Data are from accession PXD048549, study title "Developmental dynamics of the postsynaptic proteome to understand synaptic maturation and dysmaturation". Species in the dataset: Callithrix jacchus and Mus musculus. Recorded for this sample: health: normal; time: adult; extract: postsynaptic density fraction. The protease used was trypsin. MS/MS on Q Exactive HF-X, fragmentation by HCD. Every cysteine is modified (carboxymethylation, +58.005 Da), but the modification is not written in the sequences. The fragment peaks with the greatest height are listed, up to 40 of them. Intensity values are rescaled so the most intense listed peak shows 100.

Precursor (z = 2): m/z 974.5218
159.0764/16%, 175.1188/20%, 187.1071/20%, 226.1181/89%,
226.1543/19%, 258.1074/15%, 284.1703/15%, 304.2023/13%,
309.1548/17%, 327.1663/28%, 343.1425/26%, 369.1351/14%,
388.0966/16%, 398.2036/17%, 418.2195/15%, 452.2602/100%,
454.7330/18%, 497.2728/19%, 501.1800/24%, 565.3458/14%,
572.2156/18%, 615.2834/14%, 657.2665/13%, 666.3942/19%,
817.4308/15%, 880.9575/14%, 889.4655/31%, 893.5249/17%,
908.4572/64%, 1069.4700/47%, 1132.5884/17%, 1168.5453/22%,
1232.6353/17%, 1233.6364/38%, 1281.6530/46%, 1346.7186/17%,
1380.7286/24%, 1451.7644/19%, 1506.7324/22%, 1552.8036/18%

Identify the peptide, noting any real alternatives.
GLPQTAVCNLNITLPAHK 0.99

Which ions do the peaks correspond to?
{"284.1703": "y2", "309.1548": "internal PQT-H2O", "327.1663": "internal PQT", "398.2036": "internal PQTA", "452.2602": "y4", "497.2728": "b5", "565.3458": "y5", "666.3942": "y6", "880.9575": "y16-NH3++", "889.4655": "y16++", "893.5249": "y8", "1281.6530": "y11", "1380.7286": "y12", "1451.7644": "y13", "1552.8036": "y14"}

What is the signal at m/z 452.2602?
Peak m/z 452.2602 -> y4: the last 4 residues (PAHK), charge 1+.